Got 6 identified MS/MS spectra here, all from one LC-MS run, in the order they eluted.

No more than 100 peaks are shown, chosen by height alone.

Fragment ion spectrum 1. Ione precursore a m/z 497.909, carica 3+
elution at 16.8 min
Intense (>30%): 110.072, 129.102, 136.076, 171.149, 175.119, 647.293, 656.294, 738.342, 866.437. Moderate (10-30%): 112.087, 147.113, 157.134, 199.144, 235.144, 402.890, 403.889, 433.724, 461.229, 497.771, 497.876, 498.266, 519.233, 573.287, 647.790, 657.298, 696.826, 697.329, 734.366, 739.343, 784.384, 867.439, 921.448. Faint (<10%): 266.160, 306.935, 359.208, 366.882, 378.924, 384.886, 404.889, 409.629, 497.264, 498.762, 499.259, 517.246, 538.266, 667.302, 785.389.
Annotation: 175.119 y1, 359.208 y3, 519.233 y4, 656.294 y5, 784.384 y6, 921.448 y7, 461.229 y7 2+, 647.293 y10 2+, 696.826 y11 2+, 199.144 b2, 171.149 a2, 266.160 internal-HK, 110.072 imm. H, 112.087 imm. R-NH3, 647.790 y10 2+ isotope, 657.298 y5 isotope, 697.329 y11 2+ isotope, 785.389 y6 isotope
Potential peptides: {"VVDEQHKHC(+57.02)SPR": 0.99}
Precursor neutral mass: 1490.705 Da

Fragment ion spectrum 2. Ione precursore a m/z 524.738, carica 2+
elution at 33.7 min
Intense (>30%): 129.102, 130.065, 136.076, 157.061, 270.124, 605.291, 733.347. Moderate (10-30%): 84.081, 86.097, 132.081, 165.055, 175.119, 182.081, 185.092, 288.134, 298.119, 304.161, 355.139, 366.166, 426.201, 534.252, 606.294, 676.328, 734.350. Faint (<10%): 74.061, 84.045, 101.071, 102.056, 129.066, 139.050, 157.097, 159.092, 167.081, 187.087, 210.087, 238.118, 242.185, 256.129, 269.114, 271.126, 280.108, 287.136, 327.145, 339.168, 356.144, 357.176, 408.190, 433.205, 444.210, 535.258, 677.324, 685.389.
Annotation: 175.119 y1, 304.161 y2, 433.205 y3, 534.252 y4, 605.291 y5, 676.328 y6, 733.347 y7, 287.136 y2-NH3, 298.119 b2-H2O, 355.139 b3-H2O, 102.056 a1, 288.134 a2, 74.061 imm. T, 84.045 imm. E-H2O, 159.092 imm. W, 356.144 b3-H2O isotope, 535.258 y4 isotope, 606.294 y5 isotope, 734.350 y7 isotope
Potential peptides: {"EWGAATEER": 0.99}
Precursor neutral mass: 1047.461 Da

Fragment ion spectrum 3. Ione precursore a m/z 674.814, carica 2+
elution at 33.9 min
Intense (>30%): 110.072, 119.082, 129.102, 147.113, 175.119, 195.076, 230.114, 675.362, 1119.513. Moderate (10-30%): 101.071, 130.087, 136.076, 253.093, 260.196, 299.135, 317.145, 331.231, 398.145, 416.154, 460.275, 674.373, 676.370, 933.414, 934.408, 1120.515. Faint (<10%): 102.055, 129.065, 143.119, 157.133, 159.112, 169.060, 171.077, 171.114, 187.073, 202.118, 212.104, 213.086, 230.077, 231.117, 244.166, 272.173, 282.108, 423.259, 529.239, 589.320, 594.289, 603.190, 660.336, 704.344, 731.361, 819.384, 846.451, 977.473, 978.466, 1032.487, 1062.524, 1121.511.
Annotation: 147.113 y1, 260.196 y2, 331.231 y3, 460.275 y4, 589.320 y5, 704.344 y6, 933.414 y8, 1032.487 y9, 1119.513 y10, 230.114 b2, 317.145 b3, 129.102 y1-H2O, 130.087 y1-NH3, 212.104 b2-H2O, 213.086 b2-NH3, 299.135 b3-H2O, 202.118 a2, 101.071 imm. Q, 102.055 imm. E, 231.117 b2 isotope, 1120.515 y10 isotope, 1121.511 y10 2nd isotope
Potential peptides: {"TQSVNDDEEALK": 0.99}
Precursor neutral mass: 1347.613 Da

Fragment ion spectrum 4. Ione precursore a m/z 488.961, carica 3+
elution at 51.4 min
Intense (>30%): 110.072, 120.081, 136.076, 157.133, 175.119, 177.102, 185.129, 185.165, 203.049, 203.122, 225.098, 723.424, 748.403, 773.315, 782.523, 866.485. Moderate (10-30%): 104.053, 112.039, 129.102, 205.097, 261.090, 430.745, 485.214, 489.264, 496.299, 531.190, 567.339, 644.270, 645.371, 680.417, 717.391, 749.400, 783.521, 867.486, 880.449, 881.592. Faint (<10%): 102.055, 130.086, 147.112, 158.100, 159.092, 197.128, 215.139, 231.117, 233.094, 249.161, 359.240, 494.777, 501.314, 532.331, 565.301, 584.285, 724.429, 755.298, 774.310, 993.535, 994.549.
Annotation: 147.112 y1, 782.523 y7, 881.592 y8, 225.098 b2, 485.214 b4, 584.285 b5, 129.102 y1-H2O, 130.086 y1-NH3, 110.072 imm. H, 136.076 imm. Y, 783.521 y7 isotope
Potential peptides: {"HSPYVVGLLRPVK": 0.90}
Precursor neutral mass: 1463.861 Da

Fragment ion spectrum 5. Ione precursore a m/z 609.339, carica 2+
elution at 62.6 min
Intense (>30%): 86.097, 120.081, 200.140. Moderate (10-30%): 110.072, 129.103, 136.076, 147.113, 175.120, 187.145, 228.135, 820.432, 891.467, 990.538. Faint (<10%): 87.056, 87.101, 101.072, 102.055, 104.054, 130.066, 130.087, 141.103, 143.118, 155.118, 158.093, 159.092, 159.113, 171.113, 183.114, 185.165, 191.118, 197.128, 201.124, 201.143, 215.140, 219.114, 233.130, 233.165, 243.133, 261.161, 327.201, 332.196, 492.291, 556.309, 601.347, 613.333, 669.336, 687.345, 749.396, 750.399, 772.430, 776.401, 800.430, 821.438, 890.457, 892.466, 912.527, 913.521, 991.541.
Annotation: 175.120 y1, 492.291 y4, 749.396 y7, 820.432 y8, 891.467 y9, 990.538 y10, 228.135 b2, 327.201 b3, 158.093 y1-NH3, 87.056 a1, 200.140 a2, 143.118 internal-VA-CO, 171.113 internal-VA, 233.165 internal-FL-CO, 261.161 internal-FL, 86.097 imm. L/I, 102.055 imm. E, 120.081 imm. F, 87.101 imm. L/I isotope, 201.143 a2 isotope, 750.399 y7 isotope, 821.438 y8 isotope, 892.466 y9 isotope, 991.541 y10 isotope
Potential peptides: {"NIVAAGAEGFLR": 0.90}
Precursor neutral mass: 1216.663 Da

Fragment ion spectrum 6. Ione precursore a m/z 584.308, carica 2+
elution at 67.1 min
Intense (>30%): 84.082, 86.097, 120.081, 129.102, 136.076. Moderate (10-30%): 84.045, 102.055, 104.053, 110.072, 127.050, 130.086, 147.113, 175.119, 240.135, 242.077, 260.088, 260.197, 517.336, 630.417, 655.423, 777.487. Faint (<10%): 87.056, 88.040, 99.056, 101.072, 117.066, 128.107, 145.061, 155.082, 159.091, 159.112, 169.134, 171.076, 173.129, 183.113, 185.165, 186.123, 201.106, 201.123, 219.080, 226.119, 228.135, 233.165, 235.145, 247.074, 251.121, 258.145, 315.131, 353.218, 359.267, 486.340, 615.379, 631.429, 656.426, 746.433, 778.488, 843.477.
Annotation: 147.113 y1, 260.197 y2, 359.267 y3, 517.336 y5, 630.417 y6, 777.487 y7, 145.061 b2, 260.088 b3, 129.102 y1-H2O, 130.086 y1-NH3, 127.050 b2-H2O, 242.077 b3-H2O, 117.066 a2, 173.129 internal-TV-CO, 183.113 internal-TV-H2O, 201.123 internal-TV, 219.080 internal-DM-CO, 240.135 internal-GTV-H2O, 247.074 internal-DM, 258.145 internal-GTV, 84.082 imm. K-NH3, 86.097 imm. L/I, 88.040 imm. D, 104.053 imm. M, 120.081 imm. F, 778.488 y7 isotope
Potential peptides: {"GSDMFIGTVLK": 0.99}
Precursor neutral mass: 1166.601 Da

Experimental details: Derived from Arabidopsis thaliana. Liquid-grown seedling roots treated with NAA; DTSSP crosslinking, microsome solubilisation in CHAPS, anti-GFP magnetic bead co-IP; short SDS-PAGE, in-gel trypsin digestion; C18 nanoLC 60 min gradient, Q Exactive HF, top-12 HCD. Recorded for this sample: strain: Col-0; material: roots; treatment: naphthyl acetic acid; dose: 5 µM; time: 3 days after treatment (17 days growth); medium: 0.3x Murashige and Skoog, 1% sucrose, liquid; extract: anti-GFP co-immunoprecipitation of crosslinked microsomes. The enzyme used for digestion was trypsin.